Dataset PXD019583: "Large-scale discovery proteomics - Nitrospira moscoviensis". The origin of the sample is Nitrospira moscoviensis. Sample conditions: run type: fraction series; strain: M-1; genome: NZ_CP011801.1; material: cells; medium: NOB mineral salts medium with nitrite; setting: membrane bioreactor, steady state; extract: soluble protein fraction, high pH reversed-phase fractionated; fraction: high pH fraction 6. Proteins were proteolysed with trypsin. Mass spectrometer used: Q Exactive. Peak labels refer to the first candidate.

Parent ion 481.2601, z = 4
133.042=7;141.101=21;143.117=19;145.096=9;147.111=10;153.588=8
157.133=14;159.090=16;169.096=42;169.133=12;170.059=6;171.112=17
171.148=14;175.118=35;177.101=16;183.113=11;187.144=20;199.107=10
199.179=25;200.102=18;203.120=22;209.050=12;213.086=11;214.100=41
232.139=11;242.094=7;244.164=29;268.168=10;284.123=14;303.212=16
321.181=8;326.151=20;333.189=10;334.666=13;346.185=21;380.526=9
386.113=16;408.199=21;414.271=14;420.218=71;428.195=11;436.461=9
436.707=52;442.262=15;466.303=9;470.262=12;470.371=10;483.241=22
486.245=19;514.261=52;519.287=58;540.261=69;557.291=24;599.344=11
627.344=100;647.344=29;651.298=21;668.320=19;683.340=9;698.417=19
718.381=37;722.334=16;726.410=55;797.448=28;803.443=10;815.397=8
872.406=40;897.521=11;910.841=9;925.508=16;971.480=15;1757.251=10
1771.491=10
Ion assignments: 175.118 is y1 | 232.139 is y2 | 346.185 is y3 | 483.241 is y4 | 540.261 is y5 | 668.320 is y6 | 334.666 is y6^2 | 815.397 is y7 | 408.199 is y7^2 | 872.406 is y8 | 436.707 is y8^2 | 971.480 is y9 | 486.245 is y9^2 | 380.526 is y11^3 | 651.298 is y6-NH3 | 326.151 is y6-NH3^2 | 428.195 is y8-NH3^2 | 169.133 is b3-H2O^2 | 466.303 is b4-H2O | 199.179 is a2 | 284.123 is int DPA | 442.262 is int IKEA
Peptide call: IIKEAIDPAVGFQGHNGR
Confidence in the match: 99%
Modifications: none | Theoretical neutral mass: 1921.0170 Da | Precursor mass error: -3.0 ppm | Cleavages seen: 10 of 17 | Source protein: Succinate--CoA ligase [ADP-forming] subunit beta (sucC, A0A0K2G945) | Position in protein: 144-161 | Neutral mass: 1921.011 Da | Order not shown by the fragments: I1-D7, P8-A9
Likely co-fragmented peptide: RVEELVAQVSGTR (3+, m/z 481.93): 333.189 is y3 | 420.218 is y4 | 514.261 is b4 | 519.287 is y5 | 627.344 is b5 | 647.344 is y6 | 718.381 is y7 | 726.410 is b6 | 797.448 is b7 | 925.508 is b8